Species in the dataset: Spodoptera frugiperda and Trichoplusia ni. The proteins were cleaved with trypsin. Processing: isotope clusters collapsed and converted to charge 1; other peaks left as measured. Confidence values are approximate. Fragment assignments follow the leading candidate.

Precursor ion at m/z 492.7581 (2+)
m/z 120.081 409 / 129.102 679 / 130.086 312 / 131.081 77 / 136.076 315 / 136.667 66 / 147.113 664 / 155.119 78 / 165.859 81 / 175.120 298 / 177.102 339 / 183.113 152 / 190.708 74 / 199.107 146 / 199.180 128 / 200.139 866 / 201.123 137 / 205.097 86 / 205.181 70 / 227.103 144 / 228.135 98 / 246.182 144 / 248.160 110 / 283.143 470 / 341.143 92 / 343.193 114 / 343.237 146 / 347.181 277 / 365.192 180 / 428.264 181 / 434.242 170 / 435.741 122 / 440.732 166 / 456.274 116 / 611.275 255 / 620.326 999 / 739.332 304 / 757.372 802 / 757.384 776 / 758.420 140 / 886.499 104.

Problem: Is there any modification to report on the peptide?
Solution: Modifications to report: none.

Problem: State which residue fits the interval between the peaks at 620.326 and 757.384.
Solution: They sit 137.058 apart, and that matches histidine (H) (residue mass 137.059).

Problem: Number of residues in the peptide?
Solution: The peptide has 8 residues.

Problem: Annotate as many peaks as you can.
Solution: y(1)+ 147.113 | y(2)+ 246.182 | y(4)+ 434.242 | y(5)+ 620.326 | y(6)+ 757.384 | y(7)++ 435.741 | b(2)+ 228.135 | b(3)+ 365.192 | b(6)+ 739.332 | y(1)-H2O+ 129.102 | y(1)-NH3+ 130.086 | b(3)-H2O+ 347.181 | a(2)+ 200.139

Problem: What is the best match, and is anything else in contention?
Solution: NIHWGMVK
Conf.: 99%

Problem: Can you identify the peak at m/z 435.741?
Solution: The identity of the m/z 435.741 peak is y(7)++: the last 7 residues (IHWGMVK), charge 2+.

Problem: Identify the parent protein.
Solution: Polypeptide N-acetylgalactosaminyltransferase (LOC118264973, A0A9R0CYB3, Spodoptera frugiperda), residues 462 to 469 (not unique: other genes encoding it, 2).